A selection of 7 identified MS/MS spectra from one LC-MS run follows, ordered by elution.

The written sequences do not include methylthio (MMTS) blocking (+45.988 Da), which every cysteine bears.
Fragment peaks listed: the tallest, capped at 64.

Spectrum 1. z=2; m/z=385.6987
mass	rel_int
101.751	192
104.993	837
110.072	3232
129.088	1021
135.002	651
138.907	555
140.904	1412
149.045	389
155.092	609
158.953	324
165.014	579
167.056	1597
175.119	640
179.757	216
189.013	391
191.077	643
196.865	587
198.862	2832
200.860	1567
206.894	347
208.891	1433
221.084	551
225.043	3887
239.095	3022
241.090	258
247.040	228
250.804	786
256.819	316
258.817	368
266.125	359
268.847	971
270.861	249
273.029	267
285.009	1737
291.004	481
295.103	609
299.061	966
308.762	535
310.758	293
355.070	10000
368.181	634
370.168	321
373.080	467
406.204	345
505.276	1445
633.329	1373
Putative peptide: HQVSGSR - 90%
Peak identities:
110.072  imm H
175.119  y1
266.125  b2
406.204  y4
505.276  y5
633.329  y6

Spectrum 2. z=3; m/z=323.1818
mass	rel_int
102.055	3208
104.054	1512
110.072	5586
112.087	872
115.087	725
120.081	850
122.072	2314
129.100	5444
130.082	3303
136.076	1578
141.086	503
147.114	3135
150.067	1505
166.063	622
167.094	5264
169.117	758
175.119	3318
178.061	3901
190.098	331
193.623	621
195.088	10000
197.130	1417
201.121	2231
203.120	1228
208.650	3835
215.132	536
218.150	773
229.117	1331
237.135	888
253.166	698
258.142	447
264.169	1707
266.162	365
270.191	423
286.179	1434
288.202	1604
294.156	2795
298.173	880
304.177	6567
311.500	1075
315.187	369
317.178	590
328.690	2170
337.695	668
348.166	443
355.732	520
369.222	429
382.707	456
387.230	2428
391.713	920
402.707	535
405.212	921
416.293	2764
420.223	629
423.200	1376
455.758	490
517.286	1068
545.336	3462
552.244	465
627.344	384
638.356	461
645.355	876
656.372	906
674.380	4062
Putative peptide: GHVEELRK - 99%
Peak identities:
102.055  imm E
110.072  imm H
112.087  imm R-NH3
147.114  y1
167.094  a2
195.088  b2
201.121  internal VE-CO
208.650  y3 2+
229.117  internal VE
237.135  internal HV
264.169  y4-H2O 2+
266.162  a3
270.191  internal LR
294.156  b3
304.177  y7 3+
317.178  p-H2O 3+
328.690  y5-H2O 2+
337.695  y5 2+
387.230  y6 2+
402.707  b7-NH3 2+
416.293  y3
423.200  b4
455.758  y7 2+
545.336  y4
552.244  b5
656.372  y5-H2O
674.380  y5

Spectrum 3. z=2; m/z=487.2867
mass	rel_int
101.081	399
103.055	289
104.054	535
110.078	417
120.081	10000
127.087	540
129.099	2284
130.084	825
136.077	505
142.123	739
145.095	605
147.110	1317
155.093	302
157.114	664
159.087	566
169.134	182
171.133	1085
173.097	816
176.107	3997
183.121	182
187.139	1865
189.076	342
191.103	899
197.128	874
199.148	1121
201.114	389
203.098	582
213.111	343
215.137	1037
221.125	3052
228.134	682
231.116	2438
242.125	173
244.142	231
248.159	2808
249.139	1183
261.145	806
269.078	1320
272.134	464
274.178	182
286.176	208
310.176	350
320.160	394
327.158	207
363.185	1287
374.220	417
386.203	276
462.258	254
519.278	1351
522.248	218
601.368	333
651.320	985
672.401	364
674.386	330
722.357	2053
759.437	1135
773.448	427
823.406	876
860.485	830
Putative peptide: ITSALNLNK - 90%
Peak identities:
130.084  y1-NH3
147.110  y1
197.128  b2-H2O
215.137  b2
274.178  a3
601.368  y5
672.401  y6
759.437  y7
860.485  y8

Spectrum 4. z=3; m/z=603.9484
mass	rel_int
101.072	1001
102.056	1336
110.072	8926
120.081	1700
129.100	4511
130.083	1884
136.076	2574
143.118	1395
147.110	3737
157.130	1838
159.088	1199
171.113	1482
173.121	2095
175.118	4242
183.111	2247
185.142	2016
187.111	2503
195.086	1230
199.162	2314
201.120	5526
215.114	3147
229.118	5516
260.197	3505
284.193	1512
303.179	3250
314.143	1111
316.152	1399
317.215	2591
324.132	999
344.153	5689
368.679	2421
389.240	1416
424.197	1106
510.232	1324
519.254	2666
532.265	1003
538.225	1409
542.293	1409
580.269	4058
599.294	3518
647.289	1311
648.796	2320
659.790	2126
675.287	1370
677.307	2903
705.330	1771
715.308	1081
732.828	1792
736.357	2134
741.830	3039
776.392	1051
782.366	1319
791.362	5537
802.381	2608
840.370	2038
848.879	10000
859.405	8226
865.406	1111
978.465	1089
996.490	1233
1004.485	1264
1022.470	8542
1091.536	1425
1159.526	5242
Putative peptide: IDVEGHHYGPWSEQR - 99%
Peak identities:
102.056  imm E
110.072  imm H
136.076  imm Y
175.118  y1
195.086  internal GH
201.120  a2
229.118  b2
303.179  y2
324.132  internal EGH
519.254  y4
580.269  y9 2+
648.796  y10 2+
677.307  y11 2+
705.330  y5
732.828  y12-H2O 2+
741.830  y12 2+
782.366  y13-H2O 2+
791.362  y13 2+
802.381  y6
840.370  y14-NH3 2+
848.879  y14 2+
859.405  y7
1022.470  y8
1159.526  y9

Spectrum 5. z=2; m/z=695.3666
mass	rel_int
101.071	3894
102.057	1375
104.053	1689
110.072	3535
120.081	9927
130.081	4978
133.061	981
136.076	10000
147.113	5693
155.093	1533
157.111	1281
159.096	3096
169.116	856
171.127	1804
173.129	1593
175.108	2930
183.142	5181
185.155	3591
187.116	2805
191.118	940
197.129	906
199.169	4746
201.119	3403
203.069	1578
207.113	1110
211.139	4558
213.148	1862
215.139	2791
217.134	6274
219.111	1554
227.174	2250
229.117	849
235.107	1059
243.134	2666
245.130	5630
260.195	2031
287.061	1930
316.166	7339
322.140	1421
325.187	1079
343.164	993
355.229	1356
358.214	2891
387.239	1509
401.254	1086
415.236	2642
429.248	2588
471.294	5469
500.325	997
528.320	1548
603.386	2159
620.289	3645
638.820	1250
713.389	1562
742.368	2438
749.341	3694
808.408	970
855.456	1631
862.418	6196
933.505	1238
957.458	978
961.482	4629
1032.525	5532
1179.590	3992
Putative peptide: LPFAVLECPNIK - 99%
Peak identities:
120.081  imm F
147.113  y1
260.195  y2
316.166  internal PFA
325.187  internal PNI
358.214  b3
401.254  a4
415.236  internal PFAV
429.248  b4
471.294  y4
500.325  a5
528.320  b5
620.289  y5
638.820  y11 2+
749.341  y6
862.418  y7
961.482  y8
1032.525  y9
1179.590  y10

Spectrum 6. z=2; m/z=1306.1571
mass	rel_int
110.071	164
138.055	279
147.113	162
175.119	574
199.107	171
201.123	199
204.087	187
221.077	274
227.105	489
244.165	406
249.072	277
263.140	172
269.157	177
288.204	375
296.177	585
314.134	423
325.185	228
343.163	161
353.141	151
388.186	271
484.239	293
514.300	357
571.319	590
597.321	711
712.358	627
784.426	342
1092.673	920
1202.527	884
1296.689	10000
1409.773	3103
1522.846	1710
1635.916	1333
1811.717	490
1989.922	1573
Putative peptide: CVEDPESGLLLLPLSSQAAAGPELR - 90%
Peak identities:
175.119  y1
199.107  internal PE-CO
201.123  internal LS
221.077  a2
227.105  internal PE
249.072  b2
288.204  y2
314.134  internal PES
484.239  internal PESGL
514.300  y4
571.319  y5
597.321  internal PESGLL
784.426  y8
1202.527  b11
1296.689  y13
1409.773  y14
1522.846  y15
1635.916  y16

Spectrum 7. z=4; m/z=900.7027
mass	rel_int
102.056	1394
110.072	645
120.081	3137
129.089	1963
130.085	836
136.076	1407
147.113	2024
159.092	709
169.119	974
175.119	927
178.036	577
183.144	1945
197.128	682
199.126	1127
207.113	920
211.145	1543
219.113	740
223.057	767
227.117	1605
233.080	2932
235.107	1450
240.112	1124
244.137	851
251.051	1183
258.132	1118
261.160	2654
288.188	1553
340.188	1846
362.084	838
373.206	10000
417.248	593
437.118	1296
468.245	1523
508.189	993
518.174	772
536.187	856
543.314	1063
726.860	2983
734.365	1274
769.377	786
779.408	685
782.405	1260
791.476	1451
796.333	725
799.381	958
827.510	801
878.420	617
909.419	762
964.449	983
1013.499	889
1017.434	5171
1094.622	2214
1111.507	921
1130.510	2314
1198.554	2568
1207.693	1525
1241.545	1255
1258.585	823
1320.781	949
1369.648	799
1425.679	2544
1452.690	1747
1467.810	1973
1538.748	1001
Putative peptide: CTEGVFLLTTTPRPVIVEPLEQLDDEDGLPEK - 90%
Peak identities:
102.056  imm E
120.081  imm F
130.085  y1-NH3
147.113  y1
223.057  a2
251.051  b2
340.188  internal EPL
362.084  b3-H2O
373.206  y3
417.248  internal GVFL
437.118  b4
468.245  internal PLEQ
508.189  a5
518.174  b5-H2O
536.187  b5
543.314  y5
769.377  y7-H2O
796.333  b7
799.381  y14 2+
909.419  b8
1017.434  y9
1111.507  b10
1130.510  y10
1241.545  y11-NH3
1258.585  y11

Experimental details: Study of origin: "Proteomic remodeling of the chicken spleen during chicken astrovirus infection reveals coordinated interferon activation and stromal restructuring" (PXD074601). Taxonomy: Gallus gallus. Recorded for this sample: strain: specific-pathogen-free White Leghorn; material: spleen; time: 4 days post-infection. Digestion enzyme: trypsin. The mass spectrometer used for acquisition was Q Exactive.